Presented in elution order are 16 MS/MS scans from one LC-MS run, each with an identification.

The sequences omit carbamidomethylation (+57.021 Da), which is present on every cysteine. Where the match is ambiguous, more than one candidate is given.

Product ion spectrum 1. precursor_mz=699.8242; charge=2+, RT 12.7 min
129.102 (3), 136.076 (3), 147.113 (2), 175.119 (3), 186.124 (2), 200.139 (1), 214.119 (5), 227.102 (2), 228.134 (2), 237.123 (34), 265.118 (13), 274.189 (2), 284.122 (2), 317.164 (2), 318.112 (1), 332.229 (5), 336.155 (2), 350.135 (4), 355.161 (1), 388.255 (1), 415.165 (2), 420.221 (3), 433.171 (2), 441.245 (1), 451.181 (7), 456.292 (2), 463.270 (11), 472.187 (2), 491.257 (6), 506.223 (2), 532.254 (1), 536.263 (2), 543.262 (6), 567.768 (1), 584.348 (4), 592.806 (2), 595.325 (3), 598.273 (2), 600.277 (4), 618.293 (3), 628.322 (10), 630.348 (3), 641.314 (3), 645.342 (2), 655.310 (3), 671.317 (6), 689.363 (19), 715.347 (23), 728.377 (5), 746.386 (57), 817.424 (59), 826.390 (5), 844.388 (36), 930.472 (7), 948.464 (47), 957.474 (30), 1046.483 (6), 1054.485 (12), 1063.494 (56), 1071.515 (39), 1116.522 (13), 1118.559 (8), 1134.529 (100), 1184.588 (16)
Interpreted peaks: 129.102 y1-18 | 136.076 imm(Y) | 147.113 y1 | 186.124 int(GK) | 227.102 int(PE) | 237.123 a2 | 265.118 b2 | 284.122 int(GPE) | 317.164 int(MGK) | 318.112 int(ADM) | 332.229 y3 | 336.155 b3 | 350.135 int(YAD) | 355.161 int(AGPE) | 415.165 int(GPEM) | 433.171 b4-18 | 451.181 b4 | 463.270 y4 | 532.254 y10^2 | 543.262 int(PEMGK) | 567.768 y11^2 | 689.363 y6 | 728.377 y7-18 | 746.386 y7 | 817.424 y8 | 948.464 y9 | 1063.494 y10 | 1116.522 y11-18 | 1134.529 y11
Proposed sequence: TYADMAGPEMGKK
Posterior probability: 99%
PTMs: none
Molecular formula: C59H95N15O20S2
Matched intensity: 64%
Observed mass: 1397.634 Da

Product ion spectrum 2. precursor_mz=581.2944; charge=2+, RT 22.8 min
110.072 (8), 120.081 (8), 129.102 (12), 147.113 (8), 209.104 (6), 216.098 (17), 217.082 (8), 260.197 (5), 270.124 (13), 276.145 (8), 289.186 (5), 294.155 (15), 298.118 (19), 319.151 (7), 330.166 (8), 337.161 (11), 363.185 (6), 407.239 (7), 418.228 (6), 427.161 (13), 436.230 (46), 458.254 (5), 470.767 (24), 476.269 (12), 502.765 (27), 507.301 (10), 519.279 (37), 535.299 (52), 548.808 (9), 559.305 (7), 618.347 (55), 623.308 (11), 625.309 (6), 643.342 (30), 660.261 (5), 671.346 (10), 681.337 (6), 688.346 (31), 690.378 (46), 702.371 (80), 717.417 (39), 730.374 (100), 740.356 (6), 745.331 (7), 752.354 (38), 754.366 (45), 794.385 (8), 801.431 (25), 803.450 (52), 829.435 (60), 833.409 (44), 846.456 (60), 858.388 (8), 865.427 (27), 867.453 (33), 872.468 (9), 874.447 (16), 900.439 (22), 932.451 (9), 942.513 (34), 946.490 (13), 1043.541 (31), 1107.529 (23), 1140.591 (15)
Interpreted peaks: 129.102 y1-18 | 147.113 y1 | 216.098 b2 | 294.155 y5-18^2 | 363.185 y3 | 458.254 y4-18 | 476.269 y4 | 702.371 y6 | 833.409 y7 | 946.490 y8
Proposed sequence: TNIMPELSEK
Posterior probability: 90%
PTMs: none
Molecular formula: C49H84N12O18S
Matched intensity: 15%
Observed mass: 1160.574 Da

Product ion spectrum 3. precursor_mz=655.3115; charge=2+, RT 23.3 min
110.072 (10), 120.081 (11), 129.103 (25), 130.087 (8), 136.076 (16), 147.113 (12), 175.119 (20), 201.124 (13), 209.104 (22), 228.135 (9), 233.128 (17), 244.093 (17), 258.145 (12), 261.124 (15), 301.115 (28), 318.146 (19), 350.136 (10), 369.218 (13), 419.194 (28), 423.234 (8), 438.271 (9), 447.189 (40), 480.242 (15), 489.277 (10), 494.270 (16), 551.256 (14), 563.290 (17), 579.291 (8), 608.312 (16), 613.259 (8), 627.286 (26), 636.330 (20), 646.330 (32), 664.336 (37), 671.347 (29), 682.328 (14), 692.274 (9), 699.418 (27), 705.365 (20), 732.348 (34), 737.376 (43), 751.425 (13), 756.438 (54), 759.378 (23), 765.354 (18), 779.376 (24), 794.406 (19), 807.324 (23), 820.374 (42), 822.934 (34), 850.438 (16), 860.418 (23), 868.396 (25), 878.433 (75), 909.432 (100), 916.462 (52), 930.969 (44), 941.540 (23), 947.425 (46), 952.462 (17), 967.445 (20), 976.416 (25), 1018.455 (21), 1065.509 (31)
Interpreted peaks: 120.081 imm(F) | 129.103 y1-18 | 130.087 y1-17 | 147.113 y1 | 201.124 a2 | 258.145 y2-18 | 705.365 y7 | 820.374 y8 | 967.445 y9
Proposed sequence: LDNFDGMAVAEK
Posterior probability: 90%
PTMs: none
Molecular formula: C56H88N14O20S
Matched intensity: 11%
Observed mass: 1308.608 Da

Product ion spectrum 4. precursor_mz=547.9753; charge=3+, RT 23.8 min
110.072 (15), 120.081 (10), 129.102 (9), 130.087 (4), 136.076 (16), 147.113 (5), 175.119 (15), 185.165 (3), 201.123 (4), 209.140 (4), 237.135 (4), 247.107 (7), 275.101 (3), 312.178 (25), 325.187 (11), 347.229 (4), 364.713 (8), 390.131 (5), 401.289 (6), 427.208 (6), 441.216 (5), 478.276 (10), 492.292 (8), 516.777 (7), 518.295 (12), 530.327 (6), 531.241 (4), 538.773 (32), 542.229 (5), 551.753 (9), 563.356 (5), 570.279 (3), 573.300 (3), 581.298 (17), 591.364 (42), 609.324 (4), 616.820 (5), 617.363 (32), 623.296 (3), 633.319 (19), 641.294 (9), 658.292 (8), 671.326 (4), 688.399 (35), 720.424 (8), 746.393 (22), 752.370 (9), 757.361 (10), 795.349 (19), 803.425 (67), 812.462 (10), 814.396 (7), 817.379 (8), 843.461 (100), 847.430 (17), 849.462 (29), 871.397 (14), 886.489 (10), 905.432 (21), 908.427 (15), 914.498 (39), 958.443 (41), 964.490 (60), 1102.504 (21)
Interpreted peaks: 110.072 imm(H) | 175.119 y1 | 209.140 a2 | 237.135 b2 | 364.713 b7^2 | 478.276 b5 | 518.295 y4 | 591.364 b6 | 633.319 y5 | 843.461 y7 | 914.498 y8
Proposed sequence: HVAGILHAPIDTLER
Posterior probability: 99%
PTMs: none
Molecular formula: C73H120N22O21
Matched intensity: 27%
Observed mass: 1640.904 Da

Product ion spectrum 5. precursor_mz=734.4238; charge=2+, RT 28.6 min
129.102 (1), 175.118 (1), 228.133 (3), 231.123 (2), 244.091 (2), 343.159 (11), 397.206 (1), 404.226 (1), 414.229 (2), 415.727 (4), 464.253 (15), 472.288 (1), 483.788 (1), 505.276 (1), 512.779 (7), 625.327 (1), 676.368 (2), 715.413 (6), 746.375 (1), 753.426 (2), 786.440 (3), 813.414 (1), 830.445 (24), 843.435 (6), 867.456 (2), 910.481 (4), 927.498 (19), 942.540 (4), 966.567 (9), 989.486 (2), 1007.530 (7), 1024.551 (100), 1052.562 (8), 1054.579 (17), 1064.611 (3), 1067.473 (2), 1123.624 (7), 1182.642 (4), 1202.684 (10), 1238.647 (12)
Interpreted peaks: 129.102 y1-18 | 404.226 y3 | 505.276 y4 | 715.413 y6 | 753.426 b7 | 786.440 y7 | 942.540 y9 | 1064.611 b10 | 1202.684 y11
Proposed sequence: KHFLGVAPLTWAK
Posterior probability: 90%
PTMs: none
Molecular formula: C72H110N18O15
Matched intensity: 10%
Observed mass: 1466.833 Da
Probable co-eluting peptide: VQDVPPPGGFPSIR (2+), giving 175.118 y1 | 228.133 b2 | 343.159 b3 | 472.288 y4 | 676.368 y6 | 830.445 y8 | 927.498 y9 | 1024.551 y10 | 1123.624 y11 | 1238.647 y12

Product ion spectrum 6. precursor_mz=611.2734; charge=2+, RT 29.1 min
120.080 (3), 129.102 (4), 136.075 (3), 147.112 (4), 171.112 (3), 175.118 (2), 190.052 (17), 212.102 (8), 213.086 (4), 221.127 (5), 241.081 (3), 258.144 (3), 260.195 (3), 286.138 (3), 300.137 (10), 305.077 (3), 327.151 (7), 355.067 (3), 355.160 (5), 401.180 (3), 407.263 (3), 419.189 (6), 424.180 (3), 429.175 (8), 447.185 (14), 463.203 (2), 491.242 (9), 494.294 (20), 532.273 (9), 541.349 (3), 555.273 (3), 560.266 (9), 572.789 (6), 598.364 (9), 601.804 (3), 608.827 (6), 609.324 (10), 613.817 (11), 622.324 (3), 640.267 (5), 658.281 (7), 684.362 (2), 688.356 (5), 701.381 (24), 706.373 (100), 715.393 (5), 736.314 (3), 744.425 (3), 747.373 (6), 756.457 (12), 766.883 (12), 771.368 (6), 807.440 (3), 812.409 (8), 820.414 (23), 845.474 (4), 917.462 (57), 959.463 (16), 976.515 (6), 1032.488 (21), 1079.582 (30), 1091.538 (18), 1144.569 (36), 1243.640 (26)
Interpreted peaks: 120.080 imm(F) | 129.102 y1-18 | 147.112 y1 | 190.052 b1 | 241.081 b2-64 | 260.195 y2 | 305.077 b2 | 407.263 y3 | 424.180 int(DPNP) | 447.185 int(PDSF) | 494.294 y4 | 560.266 int(PDSFI) | 609.324 y5 | 658.281 int(PNPDSF) | 688.356 y6-18 | 706.373 y6 | 820.414 y7 | 917.462 y8 | 1032.488 y9
Proposed sequence: (ac)-M(ox)DPNPDSFIK
Posterior probability: 99%
PTMs: acetylation on the N-terminus and oxidation on M1
Molecular formula: C53H80N12O19S
Matched intensity: 46%
Observed mass: 1220.532 Da

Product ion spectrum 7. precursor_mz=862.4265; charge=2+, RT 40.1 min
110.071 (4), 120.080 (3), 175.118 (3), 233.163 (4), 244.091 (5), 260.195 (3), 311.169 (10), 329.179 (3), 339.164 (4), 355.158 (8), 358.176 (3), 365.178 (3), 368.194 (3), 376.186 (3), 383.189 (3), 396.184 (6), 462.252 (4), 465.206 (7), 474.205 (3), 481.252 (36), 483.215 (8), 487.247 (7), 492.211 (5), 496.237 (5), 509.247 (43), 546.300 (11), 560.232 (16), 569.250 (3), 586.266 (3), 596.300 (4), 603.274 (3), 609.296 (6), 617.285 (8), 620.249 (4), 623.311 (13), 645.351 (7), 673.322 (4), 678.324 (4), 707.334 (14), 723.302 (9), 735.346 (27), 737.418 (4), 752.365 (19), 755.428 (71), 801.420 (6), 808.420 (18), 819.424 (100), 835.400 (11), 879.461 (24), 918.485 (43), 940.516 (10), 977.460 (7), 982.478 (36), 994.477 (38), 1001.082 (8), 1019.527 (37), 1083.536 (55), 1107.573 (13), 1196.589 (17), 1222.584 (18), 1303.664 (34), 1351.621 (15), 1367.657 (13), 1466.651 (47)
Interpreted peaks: 244.091 b3 | 260.195 y2 | 311.169 int(NLT-18) | 329.179 int(NLT) | 339.164 b4-18 | 358.176 int(PLM(ox)) | 396.184 b5-18 | 462.252 y4 | 560.232 int(PLM(ox)SD) | 609.296 y5 | 623.311 b7-18 | 673.322 int(PLM(ox)SDL) | 755.428 y7-64 | 801.420 y7-18 | 819.424 y7 | 918.485 y8-64 | 982.478 y8 | 1083.536 y9 | 1367.657 y12
Proposed sequence: EGGLGNLTYPLM(ox)SDLK
Posterior probability: 90%
PTMs: oxidation on M12
Molecular formula: C75H122N18O26S
Matched intensity: 42%
Observed mass: 1722.838 Da

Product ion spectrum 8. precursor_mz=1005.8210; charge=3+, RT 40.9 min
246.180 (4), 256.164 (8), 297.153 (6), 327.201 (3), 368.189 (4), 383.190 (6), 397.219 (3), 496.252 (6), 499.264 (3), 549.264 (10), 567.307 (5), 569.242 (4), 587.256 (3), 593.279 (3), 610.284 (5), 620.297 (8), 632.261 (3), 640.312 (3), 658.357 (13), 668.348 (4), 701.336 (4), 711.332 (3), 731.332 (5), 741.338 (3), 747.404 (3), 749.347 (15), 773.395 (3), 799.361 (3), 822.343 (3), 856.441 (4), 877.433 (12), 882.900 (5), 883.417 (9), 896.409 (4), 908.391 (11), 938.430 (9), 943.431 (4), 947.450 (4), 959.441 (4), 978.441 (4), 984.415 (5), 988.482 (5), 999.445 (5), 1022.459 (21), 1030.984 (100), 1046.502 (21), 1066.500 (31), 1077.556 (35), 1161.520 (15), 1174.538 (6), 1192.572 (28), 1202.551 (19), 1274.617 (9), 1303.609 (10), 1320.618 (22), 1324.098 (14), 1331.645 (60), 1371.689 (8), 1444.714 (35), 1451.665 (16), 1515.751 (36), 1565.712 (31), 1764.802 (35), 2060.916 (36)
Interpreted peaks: 246.180 y2 | 256.164 b3 | 297.153 int(QAP) | 327.201 int(GVIG) | 368.189 int(QAPA) | 549.264 y5 | 610.284 int(PAQAQN) | 620.297 y6 | 731.332 y7-18 | 749.347 y7 | 877.433 y8 | 882.900 y16^2 | 938.430 y17-17^2 | 1022.459 y19-17^2 | 1030.984 y19^2 | 1066.500 y20^2 | 1077.556 y10 | 1192.572 y11 | 1202.551 y23^2 | 1303.609 y12-17 | 1320.618 y12 | 1324.098 y25^2 | 1451.665 y13 | 1565.712 y14 | 1764.802 y16 | 2060.916 y19
Proposed sequence: VGVIGWGSQAPAQAQNMQDSLKEAGMDVK
Posterior probability: 99%
PTMs: none
Molecular formula: C128H207N37O43S2
Matched intensity: 60%
Observed mass: 3014.441 Da

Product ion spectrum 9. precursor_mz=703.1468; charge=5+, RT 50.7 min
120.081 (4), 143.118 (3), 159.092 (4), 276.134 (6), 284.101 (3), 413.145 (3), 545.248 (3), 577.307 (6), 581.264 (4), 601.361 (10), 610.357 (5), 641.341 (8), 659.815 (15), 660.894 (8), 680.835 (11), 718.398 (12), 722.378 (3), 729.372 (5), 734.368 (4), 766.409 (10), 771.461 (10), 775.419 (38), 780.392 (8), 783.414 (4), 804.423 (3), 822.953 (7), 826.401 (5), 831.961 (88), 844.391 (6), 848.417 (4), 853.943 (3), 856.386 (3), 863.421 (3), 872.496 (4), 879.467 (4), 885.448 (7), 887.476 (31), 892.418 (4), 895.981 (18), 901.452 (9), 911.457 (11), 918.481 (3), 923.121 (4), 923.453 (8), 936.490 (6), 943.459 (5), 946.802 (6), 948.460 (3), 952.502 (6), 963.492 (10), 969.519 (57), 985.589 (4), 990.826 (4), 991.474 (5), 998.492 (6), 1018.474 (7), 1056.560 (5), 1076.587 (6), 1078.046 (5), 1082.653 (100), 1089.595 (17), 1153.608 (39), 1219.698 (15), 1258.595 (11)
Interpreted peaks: 120.081 imm(F) | 159.092 imm(W) | 276.134 y2-18 | 284.101 b2-17 | 413.145 b3-17 | 545.248 y4 | 577.307 y10^2 | 641.341 y11^2 | 729.372 y6 | 780.392 y20^3 | 826.401 y7-18 | 844.391 y7 | 853.943 y14^2 | 879.467 y8-64 | 923.121 y24^3 | 923.453 y24^3+i | 943.459 y8 | 946.802 y25^3 | 1056.560 y9 | 1089.595 y10-64 | 1153.608 y10
Proposed sequence: WNEIMADIEAGKFGDKDYFKPLVDAIHNM(ox)K
Posterior probability: 90%
PTMs: oxidation on M29
Molecular formula: C159H239N39O47S2
Matched intensity: 21%
Observed mass: 3510.698 Da

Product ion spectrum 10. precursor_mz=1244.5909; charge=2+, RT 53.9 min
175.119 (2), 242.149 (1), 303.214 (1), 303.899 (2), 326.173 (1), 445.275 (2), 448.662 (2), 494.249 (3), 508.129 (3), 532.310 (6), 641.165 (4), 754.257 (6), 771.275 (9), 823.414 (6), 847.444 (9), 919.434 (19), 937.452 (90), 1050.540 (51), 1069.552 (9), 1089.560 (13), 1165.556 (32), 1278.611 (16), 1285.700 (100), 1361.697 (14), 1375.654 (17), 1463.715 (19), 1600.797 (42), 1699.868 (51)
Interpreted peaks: 445.275 y4 | 532.310 y5 | 771.275 b7-18 | 847.444 y8 | 1089.560 y10 | 1285.700 y12 | 1600.797 y14 | 1699.868 y15
Proposed sequence: ESDDDNIVWEPVEIDSLSNIAK
Posterior probability: 90%
PTMs: none
Molecular formula: C107H166N26O42
Matched intensity: 44%
Observed mass: 2487.167 Da

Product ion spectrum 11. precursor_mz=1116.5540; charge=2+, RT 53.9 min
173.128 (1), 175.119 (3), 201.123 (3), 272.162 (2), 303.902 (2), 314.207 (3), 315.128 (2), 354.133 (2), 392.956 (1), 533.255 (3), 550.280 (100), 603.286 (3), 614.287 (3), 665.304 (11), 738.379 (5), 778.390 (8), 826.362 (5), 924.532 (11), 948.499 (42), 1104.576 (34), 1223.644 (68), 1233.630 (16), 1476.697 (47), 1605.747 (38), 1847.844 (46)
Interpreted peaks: 173.128 a2 | 175.119 y1 | 201.123 b2 | 314.207 b3 | 315.128 int(GQE) | 533.255 y4-17 | 550.280 y4 | 665.304 y5 | 738.379 b8-18 | 778.390 y6 | 948.499 y8 | 1104.576 y10 | 1233.630 y11 | 1476.697 y14 | 1605.747 y15 | 1847.844 y18
Proposed sequence: SLLAGGQEGGEEGVGLIDPFMR
Posterior probability: 99%
PTMs: none
Molecular formula: C96H154N26O33S
Matched intensity: 79%
Observed mass: 2231.093 Da

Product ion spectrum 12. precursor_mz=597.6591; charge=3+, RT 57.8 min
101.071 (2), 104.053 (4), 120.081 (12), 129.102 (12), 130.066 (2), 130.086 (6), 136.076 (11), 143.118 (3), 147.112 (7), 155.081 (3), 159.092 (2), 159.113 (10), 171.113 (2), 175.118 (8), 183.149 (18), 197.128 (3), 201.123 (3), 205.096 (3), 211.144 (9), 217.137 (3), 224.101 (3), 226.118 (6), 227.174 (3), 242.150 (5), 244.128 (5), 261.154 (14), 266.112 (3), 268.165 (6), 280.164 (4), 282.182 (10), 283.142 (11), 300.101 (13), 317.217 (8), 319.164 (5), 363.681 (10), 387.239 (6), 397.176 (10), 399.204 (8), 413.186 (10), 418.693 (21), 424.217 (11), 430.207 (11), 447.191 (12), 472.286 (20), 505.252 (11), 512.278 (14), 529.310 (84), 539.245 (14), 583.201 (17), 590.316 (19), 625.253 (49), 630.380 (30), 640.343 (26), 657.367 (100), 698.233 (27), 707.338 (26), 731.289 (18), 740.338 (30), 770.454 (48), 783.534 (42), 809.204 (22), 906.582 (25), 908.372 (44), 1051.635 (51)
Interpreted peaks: 101.071 imm(Q) | 104.053 imm(M) | 120.081 imm(F) | 136.076 imm(Y) | 155.081 int(GP) | 175.118 y1 | 183.149 int(LP-28) | 201.123 int(LS) | 211.144 int(LP) | 227.174 int(LL) | 242.150 int(LQ) | 268.165 int(GPL) | 282.182 int(LPA) | 283.142 a2 | 399.204 int(GMLP) | 472.286 y4 | 512.278 y5-17 | 529.310 y5 | 640.343 y6-17 | 657.367 y6 | 740.338 b6 | 770.454 y7 | 1051.635 y10
Proposed sequence: FYQGMLPALLQGPLSR
Posterior probability: 90%
PTMs: none
Molecular formula: C83H131N21O21S
Matched intensity: 47%
Observed mass: 1789.955 Da

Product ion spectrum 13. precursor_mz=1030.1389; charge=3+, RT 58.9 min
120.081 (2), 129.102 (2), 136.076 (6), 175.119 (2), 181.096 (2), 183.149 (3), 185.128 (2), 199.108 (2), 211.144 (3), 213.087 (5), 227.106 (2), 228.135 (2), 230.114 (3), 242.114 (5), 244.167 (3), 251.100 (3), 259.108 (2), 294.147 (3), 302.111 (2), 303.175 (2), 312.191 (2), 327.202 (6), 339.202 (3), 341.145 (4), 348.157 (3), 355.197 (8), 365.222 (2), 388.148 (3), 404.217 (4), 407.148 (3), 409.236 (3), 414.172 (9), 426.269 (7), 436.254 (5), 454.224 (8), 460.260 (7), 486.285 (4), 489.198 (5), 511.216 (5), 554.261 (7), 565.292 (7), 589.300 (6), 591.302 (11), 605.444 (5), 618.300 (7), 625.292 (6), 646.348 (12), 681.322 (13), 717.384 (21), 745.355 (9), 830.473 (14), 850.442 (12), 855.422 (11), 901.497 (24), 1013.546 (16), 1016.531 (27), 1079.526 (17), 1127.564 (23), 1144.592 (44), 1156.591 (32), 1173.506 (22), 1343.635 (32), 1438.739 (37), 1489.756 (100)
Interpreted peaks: 120.081 imm(F) | 175.119 y1 | 230.114 int(TGA) | 259.108 b2-18 | 303.175 y3 | 341.145 int(NPE) | 404.217 y4 | 414.172 b3 | 646.348 y6 | 717.384 y7 | 830.473 y8 | 901.497 y9 | 1016.531 y10 | 1127.564 y11-17 | 1144.592 y11
Proposed sequence: EFHVMELESNPECDNIQDALAELTGAR
Posterior probability: 90%
PTMs: only the fixed ones
Molecular formula: C129H202N36O48S2
Matched intensity: 29%
Observed mass: 3087.395 Da

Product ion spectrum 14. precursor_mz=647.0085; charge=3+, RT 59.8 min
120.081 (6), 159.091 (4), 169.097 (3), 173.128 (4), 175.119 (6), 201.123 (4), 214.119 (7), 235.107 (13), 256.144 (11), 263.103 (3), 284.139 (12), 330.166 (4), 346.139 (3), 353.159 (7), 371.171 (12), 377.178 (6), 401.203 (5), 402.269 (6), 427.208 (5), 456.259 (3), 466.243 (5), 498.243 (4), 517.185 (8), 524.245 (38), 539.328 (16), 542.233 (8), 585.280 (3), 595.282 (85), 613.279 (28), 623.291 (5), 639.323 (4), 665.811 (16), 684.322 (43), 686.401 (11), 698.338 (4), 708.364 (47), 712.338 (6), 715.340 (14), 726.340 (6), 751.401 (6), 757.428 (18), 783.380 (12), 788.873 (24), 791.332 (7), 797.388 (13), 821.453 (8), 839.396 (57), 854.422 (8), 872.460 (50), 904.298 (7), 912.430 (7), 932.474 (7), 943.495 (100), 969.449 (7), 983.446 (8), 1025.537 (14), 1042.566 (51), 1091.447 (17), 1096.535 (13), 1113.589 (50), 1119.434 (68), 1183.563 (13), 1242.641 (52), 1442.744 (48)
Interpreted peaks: 120.081 imm(F) | 159.091 imm(W) | 214.119 b2 | 330.166 int(SIE) | 353.159 int(PWS-18) | 371.171 int(PWS) | 401.203 int(SIEA) | 402.269 y4 | 427.208 int(AFHA) | 539.328 y5 | 686.401 y6 | 757.428 y7 | 872.460 y8 | 943.495 y9 | 1025.537 y10-17 | 1042.566 y10 | 1113.589 y11 | 1242.641 y12 | 1442.744 y14
Proposed sequence: VNPWSIEAVADAFHAAIK
Posterior probability: 99%
PTMs: none
Molecular formula: C90H135N23O25
Matched intensity: 41%
Observed mass: 1938.004 Da

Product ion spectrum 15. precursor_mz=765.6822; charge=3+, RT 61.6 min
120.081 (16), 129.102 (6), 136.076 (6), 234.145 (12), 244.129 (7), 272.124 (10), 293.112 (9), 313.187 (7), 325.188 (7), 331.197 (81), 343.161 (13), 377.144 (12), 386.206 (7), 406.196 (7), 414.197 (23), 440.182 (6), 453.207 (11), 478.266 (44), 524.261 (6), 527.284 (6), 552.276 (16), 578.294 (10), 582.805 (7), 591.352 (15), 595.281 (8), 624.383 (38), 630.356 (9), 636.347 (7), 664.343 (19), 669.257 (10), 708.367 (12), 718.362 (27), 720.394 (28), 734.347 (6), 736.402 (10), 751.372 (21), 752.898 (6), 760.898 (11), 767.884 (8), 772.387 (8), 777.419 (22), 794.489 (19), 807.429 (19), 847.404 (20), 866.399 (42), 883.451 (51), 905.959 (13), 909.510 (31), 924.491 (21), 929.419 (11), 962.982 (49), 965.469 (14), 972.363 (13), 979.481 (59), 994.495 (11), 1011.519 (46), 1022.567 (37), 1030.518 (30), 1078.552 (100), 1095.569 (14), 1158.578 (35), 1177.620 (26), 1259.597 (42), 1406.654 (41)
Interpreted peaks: 120.081 imm(F) | 630.356 y5 | 767.884 y13^2 | 777.419 y6 | 924.491 y7 | 972.363 b10-18 | 994.495 y8-17 | 1011.519 y8 | 1158.578 y9
Proposed sequence: FHDGCGSGATFFSFFEQVVR
Posterior probability: 90%
PTMs: only the fixed ones
Molecular formula: C105H143N27O30S
Matched intensity: 14%
Observed mass: 2294.025 Da

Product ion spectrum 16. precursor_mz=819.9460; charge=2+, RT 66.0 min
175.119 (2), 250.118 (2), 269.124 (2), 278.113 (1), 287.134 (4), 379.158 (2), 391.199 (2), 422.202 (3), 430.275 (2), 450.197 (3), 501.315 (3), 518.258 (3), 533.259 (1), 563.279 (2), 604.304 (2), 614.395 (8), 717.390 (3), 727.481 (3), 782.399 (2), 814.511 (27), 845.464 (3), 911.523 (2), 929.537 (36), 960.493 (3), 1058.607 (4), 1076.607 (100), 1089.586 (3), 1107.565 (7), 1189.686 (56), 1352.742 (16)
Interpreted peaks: 175.119 y1 | 250.118 int(NY-28) | 269.124 b3-18 | 278.113 int(NY) | 287.134 b3 | 379.158 int(TNY) | 391.199 int(NYL) | 422.202 a4 | 430.275 y4 | 450.197 b4 | 501.315 y5 | 563.279 b5 | 614.395 y6 | 727.481 y7 | 814.511 y8 | 911.523 y9-18 | 929.537 y9 | 1058.607 y10-18 | 1076.607 y10 | 1189.686 y11 | 1352.742 y12
Proposed sequence: ATNYLFDSLLAALAR
Posterior probability: 99%
PTMs: none
Molecular formula: C75H119N19O22
Matched intensity: 91%
Observed mass: 1637.877 Da

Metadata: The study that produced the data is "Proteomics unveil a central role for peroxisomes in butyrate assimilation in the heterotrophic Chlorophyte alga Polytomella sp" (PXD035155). The sample under study is from Polytomella sp. SAG 198.80. Recorded for this sample: strain: SAG 198.80; material: cells; medium: HAP medium with acetate (1 gC/L); time: exponential growth phase. Peptides were generated by digestion with trypsin. Tandem mass spectra were obtained on Q Exactive HF.